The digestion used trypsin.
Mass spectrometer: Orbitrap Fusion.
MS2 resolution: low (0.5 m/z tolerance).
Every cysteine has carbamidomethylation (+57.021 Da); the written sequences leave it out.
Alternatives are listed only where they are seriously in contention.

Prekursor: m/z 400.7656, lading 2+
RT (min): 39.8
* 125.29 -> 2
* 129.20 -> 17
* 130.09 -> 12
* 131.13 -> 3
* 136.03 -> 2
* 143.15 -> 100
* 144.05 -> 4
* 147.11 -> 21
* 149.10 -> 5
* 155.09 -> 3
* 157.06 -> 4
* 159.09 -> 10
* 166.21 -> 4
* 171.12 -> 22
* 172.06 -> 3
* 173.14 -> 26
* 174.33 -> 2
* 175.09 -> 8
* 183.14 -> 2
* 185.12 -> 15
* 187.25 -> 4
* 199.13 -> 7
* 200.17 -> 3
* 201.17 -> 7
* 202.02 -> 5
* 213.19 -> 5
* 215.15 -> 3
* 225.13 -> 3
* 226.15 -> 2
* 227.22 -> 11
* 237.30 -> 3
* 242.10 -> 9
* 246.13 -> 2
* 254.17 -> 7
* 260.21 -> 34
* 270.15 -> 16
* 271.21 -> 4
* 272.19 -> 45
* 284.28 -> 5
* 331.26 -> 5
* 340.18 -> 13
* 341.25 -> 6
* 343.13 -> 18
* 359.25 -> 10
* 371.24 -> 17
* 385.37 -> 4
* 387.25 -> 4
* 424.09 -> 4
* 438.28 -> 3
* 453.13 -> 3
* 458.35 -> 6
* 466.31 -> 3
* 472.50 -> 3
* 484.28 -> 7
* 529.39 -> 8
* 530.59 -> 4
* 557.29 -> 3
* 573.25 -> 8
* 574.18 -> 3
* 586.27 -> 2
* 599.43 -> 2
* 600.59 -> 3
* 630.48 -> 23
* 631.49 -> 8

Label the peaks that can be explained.
y1 +K at 147.11 | y2 +L at 260.21 | y3 +V at 359.25 | y5 +GL at 529.39 | y6 +T at 630.48 | b2 +AV at 171.12 | b3 +T at 272.19 | y1-H2O at 129.20 | y2-H2O at 242.10 | b3-H2O at 254.17 | a2 at 143.15 | y6 isotope at 631.49

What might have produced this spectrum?
1. AVTGLVLK, probability 0.99

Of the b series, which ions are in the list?
b2 and b3.

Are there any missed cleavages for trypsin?
No missed sites.